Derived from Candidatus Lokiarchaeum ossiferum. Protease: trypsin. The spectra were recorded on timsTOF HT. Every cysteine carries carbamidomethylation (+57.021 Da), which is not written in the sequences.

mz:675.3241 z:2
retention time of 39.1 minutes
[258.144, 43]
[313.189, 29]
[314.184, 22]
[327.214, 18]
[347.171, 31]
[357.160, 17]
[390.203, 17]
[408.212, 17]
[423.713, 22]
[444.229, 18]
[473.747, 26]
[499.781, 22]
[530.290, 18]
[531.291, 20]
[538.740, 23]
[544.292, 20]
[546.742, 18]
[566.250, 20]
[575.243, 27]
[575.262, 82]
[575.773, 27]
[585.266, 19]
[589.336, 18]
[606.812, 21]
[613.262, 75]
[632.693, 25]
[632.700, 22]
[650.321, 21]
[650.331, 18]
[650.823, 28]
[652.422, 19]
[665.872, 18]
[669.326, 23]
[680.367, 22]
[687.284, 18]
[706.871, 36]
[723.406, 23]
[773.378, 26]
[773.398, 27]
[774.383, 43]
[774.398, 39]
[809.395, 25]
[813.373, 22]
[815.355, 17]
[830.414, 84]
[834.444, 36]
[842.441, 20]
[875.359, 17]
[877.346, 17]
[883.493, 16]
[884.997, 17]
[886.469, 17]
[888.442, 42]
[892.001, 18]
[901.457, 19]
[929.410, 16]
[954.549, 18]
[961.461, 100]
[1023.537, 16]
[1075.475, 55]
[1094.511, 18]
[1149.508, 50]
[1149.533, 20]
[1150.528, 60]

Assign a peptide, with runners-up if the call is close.
1) SIGMMGHVFDQK: 0.99

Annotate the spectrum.
b3 258.14 | y3 390.20 | y9++ 546.74 | y10-H2O++ 566.25 | y10++ 575.26 | y6 773.40 | b8 813.37 | y7 830.41 | y8 961.46 | b10 1075.48 | y10 1149.51

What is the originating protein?
ATP citrate synthase (NEF87_000072, A0ABY6HJT3), residues 582 to 593.